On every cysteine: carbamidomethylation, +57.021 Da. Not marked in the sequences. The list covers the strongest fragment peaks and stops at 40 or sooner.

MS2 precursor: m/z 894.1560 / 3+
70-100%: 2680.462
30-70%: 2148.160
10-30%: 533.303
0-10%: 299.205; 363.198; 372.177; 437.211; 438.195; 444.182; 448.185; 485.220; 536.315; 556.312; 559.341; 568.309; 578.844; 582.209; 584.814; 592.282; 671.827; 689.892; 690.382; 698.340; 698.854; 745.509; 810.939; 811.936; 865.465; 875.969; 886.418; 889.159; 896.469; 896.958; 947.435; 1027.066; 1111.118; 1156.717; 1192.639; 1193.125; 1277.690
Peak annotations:
m/z 578.84: y10(2+)
m/z 2148.16: y19
m/z 299.21: b3
m/z 533.30: b5
m/z 698.85: b13(2+)
m/z 875.97: b16(2+)
m/z 372.18: int(IEE)
m/z 568.31: int(PTQQI)
Hits:
- KAVYAPDPLDPTQQILIEEGQKVK, toss-up
Measured neutral mass: 2679.446 Da

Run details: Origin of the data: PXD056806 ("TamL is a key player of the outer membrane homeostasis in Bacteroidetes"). The sample was obtained from Flavobacterium johnsoniae. Recorded for this sample: medium: CYE medium. The digesting enzyme was trypsin. Instrument: timsTOF Pro.